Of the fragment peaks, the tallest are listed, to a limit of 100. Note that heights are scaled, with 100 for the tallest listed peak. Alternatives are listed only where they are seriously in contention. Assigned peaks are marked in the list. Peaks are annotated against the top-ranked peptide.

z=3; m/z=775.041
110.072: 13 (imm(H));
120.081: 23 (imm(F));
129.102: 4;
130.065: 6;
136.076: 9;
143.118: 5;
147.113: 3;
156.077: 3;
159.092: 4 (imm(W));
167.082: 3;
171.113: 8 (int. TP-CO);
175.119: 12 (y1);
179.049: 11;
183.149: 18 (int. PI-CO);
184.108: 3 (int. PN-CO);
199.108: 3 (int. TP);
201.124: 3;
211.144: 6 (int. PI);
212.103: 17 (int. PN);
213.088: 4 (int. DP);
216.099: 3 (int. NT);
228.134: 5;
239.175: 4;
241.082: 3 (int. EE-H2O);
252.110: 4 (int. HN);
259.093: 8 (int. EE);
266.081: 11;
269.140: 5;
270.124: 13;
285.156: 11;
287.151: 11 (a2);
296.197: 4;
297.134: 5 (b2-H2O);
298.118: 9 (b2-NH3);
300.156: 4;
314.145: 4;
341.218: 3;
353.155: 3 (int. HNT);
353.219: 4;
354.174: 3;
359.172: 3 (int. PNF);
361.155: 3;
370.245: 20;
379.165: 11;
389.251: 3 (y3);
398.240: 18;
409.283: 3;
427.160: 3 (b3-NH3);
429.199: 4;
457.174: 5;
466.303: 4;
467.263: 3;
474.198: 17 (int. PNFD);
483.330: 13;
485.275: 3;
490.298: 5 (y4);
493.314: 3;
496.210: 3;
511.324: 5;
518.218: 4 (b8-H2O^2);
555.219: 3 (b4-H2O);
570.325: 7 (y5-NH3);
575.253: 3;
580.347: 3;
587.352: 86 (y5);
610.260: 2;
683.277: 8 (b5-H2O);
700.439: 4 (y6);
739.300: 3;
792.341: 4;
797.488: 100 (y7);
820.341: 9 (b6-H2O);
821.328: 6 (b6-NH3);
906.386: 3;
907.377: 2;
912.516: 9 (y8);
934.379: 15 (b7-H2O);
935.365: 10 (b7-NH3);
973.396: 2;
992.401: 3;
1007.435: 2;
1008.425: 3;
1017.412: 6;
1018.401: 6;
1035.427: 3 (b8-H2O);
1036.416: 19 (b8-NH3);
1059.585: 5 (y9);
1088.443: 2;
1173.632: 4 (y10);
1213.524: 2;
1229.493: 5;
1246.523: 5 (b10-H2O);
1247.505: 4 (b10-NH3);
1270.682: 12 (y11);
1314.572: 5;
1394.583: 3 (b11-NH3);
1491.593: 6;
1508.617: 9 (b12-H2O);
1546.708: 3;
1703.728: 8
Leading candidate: QWEEQHNTPNFDPIPTLTR
Posterior probability: 99%
Mods: none
Elemental formula: C103H151N29O33
Matched intensity: 64%
Residues whose order the peaks leave open: Q1-T8, L17-T18

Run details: Species listed for the study: Spodoptera frugiperda and Trichoplusia ni. Experimental condition: strain: Sf21; material: cells; extract: tryptic peptides, high pH reversed-phase prefractionated; method: MaxQuant Andromeda peak list, HCD FTMS. The digest was prepared with trypsin. Fragments with a clear isotope pattern were recalculated as singly charged ions.